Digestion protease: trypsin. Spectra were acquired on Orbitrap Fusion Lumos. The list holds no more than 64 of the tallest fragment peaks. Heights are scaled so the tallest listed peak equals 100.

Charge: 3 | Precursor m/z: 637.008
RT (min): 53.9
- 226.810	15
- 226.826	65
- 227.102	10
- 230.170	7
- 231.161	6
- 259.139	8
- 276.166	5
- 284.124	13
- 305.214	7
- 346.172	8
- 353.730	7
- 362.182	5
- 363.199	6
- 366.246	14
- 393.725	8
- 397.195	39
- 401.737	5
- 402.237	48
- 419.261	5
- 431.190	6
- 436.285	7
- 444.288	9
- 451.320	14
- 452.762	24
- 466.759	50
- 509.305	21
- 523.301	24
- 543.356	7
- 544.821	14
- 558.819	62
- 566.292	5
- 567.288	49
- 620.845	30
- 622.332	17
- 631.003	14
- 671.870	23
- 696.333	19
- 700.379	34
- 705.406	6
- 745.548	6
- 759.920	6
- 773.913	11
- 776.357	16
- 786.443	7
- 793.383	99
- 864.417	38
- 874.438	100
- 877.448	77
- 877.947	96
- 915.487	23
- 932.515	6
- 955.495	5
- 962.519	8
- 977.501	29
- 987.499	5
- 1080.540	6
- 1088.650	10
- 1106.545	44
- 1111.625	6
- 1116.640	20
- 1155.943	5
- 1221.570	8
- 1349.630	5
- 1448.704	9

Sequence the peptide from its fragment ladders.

With m/z 637.008 and charge 3+, the precursor has a neutral mass of 1908.002 Da.

y series, read from the C-terminus, starting from water plus a proton (19.018):
y2 276.166: +257.148 = a gap that could be R + T
y3 363.199: +87.033 = S
y5 567.288: +204.089 = a gap that could be F + G
y6 696.333: +129.045 = E
y7 793.383: +97.050 = P
y8 864.417: +71.034 = A
y9 977.501: +113.084 = L/I
y10 1106.545: +129.044 = E
y11 1221.570: +115.025 = D
y12 1349.630: +128.060 = Q
y13 1448.704: +99.074 = V
From: last y ion; to: whole peptide (MH+); difference: 460.31 = R with the terminal +304.21

b ions read from the N-terminal end; the starting point is a proton (1.007):
b ion 932.515: +931.508 = an open gap
b ion 1116.640: +184.125 = a gap that could be A + L/I

That gives [TMTpro]-RVQDELAPE[204.089]S[257.148]; these steps do not settle the rest. Leu and Ile weigh the same, so both are written L.

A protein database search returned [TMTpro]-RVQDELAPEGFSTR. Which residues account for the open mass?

204.089 = GF (calculated 204.090)
257.148 = TR (calculated 257.149)
Its calculated mass is 1908.003 Da, and the precursor gives 1908.002.

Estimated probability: 99%
Annotation:
227.102 → internal PE
231.161 → b1²⁺
259.139 → y2-NH3
276.166 → y2
284.124 → internal PEG
305.214 → cleaved tag
346.172 → y3-NH3
363.199 → y3
393.725 → b4-NH3²⁺
397.195 → y7²⁺
402.237 → b4²⁺
431.190 → internal PEGF
466.759 → b5²⁺
523.301 → b6²⁺
543.356 → b2-NH3
558.819 → b7²⁺
567.288 → y5
631.003 → p-H2O³⁺
671.870 → b9²⁺
696.333 → y6
700.379 → b10²⁺
773.913 → b11²⁺
776.357 → y7-NH3
786.443 → b4-NH3
793.383 → y7
864.417 → y8
915.487 → b5-NH3
932.515 → b5
977.501 → y9
1106.545 → y10
1116.640 → b7
1221.570 → y11
1349.630 → y12
1448.704 → y13